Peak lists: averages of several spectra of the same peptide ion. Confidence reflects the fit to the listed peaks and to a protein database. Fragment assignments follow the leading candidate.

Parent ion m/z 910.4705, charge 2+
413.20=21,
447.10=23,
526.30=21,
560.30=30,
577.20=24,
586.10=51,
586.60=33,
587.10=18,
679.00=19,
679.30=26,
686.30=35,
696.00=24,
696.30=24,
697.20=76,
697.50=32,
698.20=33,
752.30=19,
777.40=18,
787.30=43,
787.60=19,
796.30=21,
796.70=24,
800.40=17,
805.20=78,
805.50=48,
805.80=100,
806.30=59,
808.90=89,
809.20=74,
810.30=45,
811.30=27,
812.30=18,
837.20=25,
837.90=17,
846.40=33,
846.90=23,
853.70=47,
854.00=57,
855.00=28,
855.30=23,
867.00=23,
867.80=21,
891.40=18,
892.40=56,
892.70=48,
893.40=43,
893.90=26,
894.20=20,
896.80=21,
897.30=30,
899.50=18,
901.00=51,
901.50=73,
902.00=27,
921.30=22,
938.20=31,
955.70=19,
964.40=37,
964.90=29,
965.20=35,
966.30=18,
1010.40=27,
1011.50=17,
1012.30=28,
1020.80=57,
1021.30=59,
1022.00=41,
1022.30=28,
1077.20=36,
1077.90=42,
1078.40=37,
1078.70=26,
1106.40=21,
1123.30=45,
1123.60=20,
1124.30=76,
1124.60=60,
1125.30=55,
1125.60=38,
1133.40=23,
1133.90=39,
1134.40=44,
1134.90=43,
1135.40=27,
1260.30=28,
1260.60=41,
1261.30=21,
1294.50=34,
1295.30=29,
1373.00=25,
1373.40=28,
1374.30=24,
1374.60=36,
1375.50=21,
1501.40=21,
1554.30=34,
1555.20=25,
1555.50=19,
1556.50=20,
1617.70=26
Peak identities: y4 (447.10), y5 +L (560.30), y6 +H (697.20), y8 +QI (938.20), y9 +W (1124.30), y11 +GL (1294.50), y14 2+ +GEE (805.20), y15 2+ +P (854.00), b5 (526.30), b7 +GL (696.00), b9 +WQ (1010.40), b10 +I (1123.30), b11 +H (1260.60), b12 +L (1373.40), y8-NH3 (921.30), b10-NH3 or y9-H2O (1106.40), precursor-H2O 2+ (901.50), b9 isotope (1011.50), y11 isotope (1295.30), b12 isotope (1374.30)
Proposed peptide: LPGEEGLWQIHLQDGK, probability 99%
Molecular formula: C82H126N22O25
Share of listed intensity explained: 23%
Bond coverage: 9 of 15
Protein: Cytosine deaminase (codA, P25524)
Order not shown by the fragments: G3-E5, G6-L7, Q13-K16

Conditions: Organism: Escherichia coli. Fragment ions were generated by CID. Fragments were measured at unit resolution, so match them within 0.5 m/z.